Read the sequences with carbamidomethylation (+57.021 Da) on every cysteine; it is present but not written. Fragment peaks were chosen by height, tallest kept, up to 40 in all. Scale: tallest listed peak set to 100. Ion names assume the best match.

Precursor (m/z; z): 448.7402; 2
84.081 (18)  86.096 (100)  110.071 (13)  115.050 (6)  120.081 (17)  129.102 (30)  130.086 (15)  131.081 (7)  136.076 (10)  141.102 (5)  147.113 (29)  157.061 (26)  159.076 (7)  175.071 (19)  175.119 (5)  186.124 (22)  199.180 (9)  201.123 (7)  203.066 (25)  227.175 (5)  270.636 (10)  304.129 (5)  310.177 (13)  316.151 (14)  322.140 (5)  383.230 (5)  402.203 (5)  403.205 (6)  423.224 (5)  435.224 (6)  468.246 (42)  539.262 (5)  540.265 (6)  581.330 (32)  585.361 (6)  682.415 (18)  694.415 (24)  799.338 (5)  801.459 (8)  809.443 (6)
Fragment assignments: [(86.096, "immonium L/I"), (581.330, "y5"), (129.102, "y1-H2O"), (147.113, "y1"), (203.066, "b2"), (694.415, "y6"), (175.071, "a2"), (84.081, "immonium K-NH3"), (130.086, "y1-NH3"), (316.151, "b3"), (136.076, "immonium Y"), (809.443, "y7"), (435.224, "int IGYT"), (322.140, "int GYT"), (304.129, "int GYT-H2O")]
Leading candidate: SN(deam)IGYTLK
Chance of being right: 99%
Formula: C40H65N9O14
Intensity explained: 56%
Precursor neutral mass: 895.466 Da

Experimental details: Sample origin: Borreliella burgdorferi. Sample details: run type: fraction series; strain: B31-5A4; extract: total proteome, high pH reversed-phase fractionation; fraction: fraction 1.